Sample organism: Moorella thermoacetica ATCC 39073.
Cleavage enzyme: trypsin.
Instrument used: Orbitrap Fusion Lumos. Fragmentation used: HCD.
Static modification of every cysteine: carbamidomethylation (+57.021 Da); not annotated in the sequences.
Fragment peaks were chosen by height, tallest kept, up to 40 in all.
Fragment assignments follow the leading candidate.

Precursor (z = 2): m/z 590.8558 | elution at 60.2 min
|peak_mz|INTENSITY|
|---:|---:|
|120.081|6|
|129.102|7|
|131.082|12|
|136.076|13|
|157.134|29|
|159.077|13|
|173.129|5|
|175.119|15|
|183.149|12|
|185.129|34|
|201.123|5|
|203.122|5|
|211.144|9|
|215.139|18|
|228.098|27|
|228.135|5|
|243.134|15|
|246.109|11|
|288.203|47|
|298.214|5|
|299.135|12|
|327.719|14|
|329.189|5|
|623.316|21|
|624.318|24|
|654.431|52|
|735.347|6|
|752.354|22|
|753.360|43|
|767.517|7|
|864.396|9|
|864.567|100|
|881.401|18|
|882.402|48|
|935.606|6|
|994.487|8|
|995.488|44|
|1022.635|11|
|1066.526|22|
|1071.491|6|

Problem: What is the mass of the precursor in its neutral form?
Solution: It is 1179.697 Da, since (m/z − 1.00728) × 2 gives that value.

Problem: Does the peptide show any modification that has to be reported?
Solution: Modifications to report: none.

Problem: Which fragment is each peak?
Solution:
y1	175.12
y2	288.20
y6	654.43
y6(2+)	327.72
y7	767.52
y8	864.57
y9	935.61
y10	1022.64
b2	159.08
b3	246.11
b3-H2O	228.10
b4-H2O	299.14
a2	131.08
int(PL-CO)	183.15
int(PL)	211.14

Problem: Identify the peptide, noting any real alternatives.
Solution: {"SASAPLPVAVLR": 0.99}
Another precursor seems to contribute: LALEEGYDLR/2 at m/z 589.81, with b2 185.13, b3 298.21, y5 623.32, y6 752.35, y7 881.40, y8 994.49